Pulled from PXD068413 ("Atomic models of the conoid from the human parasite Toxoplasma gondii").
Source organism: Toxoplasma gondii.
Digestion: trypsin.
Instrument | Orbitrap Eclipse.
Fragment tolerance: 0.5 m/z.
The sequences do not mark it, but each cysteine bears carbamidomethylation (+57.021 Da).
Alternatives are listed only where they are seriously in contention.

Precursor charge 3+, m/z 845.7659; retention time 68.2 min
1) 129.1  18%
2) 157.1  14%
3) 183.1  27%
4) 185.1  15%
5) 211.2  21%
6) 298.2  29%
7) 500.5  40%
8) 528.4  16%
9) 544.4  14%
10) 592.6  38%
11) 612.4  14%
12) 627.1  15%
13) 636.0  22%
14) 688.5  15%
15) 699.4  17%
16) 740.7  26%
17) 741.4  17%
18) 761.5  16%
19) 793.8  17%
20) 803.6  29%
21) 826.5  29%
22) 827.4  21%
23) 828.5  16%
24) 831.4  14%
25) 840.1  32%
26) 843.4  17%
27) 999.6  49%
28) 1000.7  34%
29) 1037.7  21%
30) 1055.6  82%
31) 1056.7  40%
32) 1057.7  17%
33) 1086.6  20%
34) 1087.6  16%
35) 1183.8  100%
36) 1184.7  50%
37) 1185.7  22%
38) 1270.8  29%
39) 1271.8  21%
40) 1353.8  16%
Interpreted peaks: y6 688.5, y7 +D 803.6, y9 +PV 999.6, y9^2 500.5, y10 +S 1086.6, y11 +P 1183.8, y11^2 592.6, y12 +S 1270.8, y12^2 636.0, b11 1055.6, b11^2 528.4, y12-H2O^2 627.1, y21-H2O^2 or b11-H2O 1037.7, prec-H2O^3 840.1, y9 13C 1000.7, b11 13C 1056.7, y10 13C 1087.6, y11 13C 1184.7, y12 13C 1271.8
Interpretation: KEVSPGEEAGAPLSPSPVDVEAELK
Reliability: 90%
Modified residues: none
Elemental formula: C110H179N27O41
Precursor error: +0.3 ppm
Share of listed intensity explained: 63%
Backbone bonds with an ion: 7 of 24
Taxon: Toxoplasma gondii